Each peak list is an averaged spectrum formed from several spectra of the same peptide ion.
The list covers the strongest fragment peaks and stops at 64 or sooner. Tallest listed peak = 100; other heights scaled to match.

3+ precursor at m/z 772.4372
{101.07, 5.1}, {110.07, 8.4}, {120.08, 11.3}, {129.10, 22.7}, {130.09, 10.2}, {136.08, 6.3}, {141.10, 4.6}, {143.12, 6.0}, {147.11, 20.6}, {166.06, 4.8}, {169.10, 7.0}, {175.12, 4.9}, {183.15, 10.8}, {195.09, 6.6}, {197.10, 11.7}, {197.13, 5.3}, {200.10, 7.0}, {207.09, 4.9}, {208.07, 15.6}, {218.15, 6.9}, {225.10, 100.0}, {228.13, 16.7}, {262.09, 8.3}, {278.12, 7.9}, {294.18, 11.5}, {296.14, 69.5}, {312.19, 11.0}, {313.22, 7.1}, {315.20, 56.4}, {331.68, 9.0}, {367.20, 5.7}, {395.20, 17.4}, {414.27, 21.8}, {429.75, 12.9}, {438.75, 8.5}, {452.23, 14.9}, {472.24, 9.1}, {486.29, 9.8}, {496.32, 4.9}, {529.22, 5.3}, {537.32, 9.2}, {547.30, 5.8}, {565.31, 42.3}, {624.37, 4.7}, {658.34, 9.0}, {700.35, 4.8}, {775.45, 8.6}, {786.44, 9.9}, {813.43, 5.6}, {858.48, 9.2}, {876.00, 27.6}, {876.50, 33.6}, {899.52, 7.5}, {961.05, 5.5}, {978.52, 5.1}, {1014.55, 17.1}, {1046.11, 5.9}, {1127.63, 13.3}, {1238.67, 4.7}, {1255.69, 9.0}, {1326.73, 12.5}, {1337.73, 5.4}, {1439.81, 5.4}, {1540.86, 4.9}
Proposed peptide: SHAVGLPITLAQLDIKEDVPAK [almost certain]
PTMs: none
Formula: C104H175N27O32
Interpreted peaks:
* 147.11 = y1+
* 218.15 = y2+
* 315.20 = y3+
* 414.27 = y4+
* 658.34 = y6+
* 786.44 = y7+
* 899.52 = y8+
* 1014.55 = y9+
* 1127.63 = y10+
* 1255.69 = y11+
* 1326.73 = y12+
* 1439.81 = y13+
* 1540.86 = y14+
* 876.00 = y16++
* 961.05 = y18++
* 1046.11 = y20++
* 225.10 = b2+
* 296.14 = b3+
* 395.20 = b4+
* 452.23 = b5+
* 565.31 = b6+
* 331.68 = b7++
* 775.45 = b8+
* 876.50 = b9+
* 438.75 = b9++
* 129.10 = y1-H2O+
* 130.09 = y1-NH3+
* 1238.67 = y11-NH3+
* 207.09 = b2-H2O+
* 278.12 = b3-H2O+
* 547.30 = b6-H2O+
* 858.48 = b9-H2O+
* 429.75 = b9-H2O++
* 486.29 = b10-H2O++
* 197.10 = a2+
* 367.20 = a4+
* 537.32 = a6+
* 141.10 = internal-PA-CO
* 169.10 = internal-PA
* 197.13 = internal-VP
* 200.10 = internal-AQ
* 228.13 = internal-AVG
* 294.18 = internal-PIT-H2O
* 312.19 = internal-PIT
* 472.24 = internal-KEDV
* 496.32 = internal-PITLA
* 624.37 = internal-PITLAQ
* 101.07 = immonium Q
* 110.07 = immonium H

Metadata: Sampled organism(s): Escherichia coli. Fragmented using HCD.